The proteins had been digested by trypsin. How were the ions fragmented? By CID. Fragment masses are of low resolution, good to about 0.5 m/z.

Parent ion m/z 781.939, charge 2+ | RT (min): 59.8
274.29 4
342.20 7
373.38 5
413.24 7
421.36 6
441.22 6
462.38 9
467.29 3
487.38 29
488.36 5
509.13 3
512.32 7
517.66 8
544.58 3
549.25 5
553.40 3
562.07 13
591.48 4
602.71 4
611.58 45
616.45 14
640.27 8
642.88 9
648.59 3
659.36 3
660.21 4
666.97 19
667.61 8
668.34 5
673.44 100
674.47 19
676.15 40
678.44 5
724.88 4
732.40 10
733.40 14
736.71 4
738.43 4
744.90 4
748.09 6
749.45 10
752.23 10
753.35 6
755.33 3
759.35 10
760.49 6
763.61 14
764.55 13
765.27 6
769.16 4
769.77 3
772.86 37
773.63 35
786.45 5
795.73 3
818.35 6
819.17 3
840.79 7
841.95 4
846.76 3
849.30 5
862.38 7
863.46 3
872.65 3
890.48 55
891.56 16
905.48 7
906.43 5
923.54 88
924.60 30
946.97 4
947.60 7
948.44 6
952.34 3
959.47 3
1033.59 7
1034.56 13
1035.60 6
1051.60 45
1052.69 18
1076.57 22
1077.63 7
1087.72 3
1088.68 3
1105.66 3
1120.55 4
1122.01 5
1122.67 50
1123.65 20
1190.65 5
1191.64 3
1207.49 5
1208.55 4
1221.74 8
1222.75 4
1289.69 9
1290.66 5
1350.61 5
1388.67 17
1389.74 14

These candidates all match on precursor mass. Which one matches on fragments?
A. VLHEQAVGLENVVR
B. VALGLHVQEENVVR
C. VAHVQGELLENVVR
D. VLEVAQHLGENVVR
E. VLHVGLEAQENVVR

Choice D, VLEVAQHLGENVVR.

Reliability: 99%
Matched peaks:
274.29 → y2
342.20 → b3
373.38 → y3
413.24 → a4
441.22 → b4
462.38 → y8++
487.38 → y4
488.36 → y4 isotope
512.32 → b5
562.07 → y10++
611.58 → y11++
616.45 → y5
640.27 → b6
666.97 → y12-H2O++
673.44 → y6
674.47 → y6 isotope
676.15 → y12++
732.40 → y13++
749.45 → a7
772.86 → prec-H2O++
786.45 → y7
890.48 → b8
891.56 → b8 isotope
905.48 → y8-H2O
923.54 → y8
924.60 → y8 isotope
947.60 → b9
1033.59 → y9-H2O
1034.56 → y9-NH3
1035.60 → y9-NH3 isotope
1051.60 → y9
1052.69 → y9 isotope
1076.57 → b10
1077.63 → b10 isotope
1105.66 → y10-NH3
1122.67 → y10
1123.65 → y10 isotope
1190.65 → b11
1191.64 → b11 isotope
1221.74 → y11
1222.75 → y11 isotope
1289.69 → b12
1290.66 → b12 isotope
1388.67 → b13
1389.74 → b13 isotope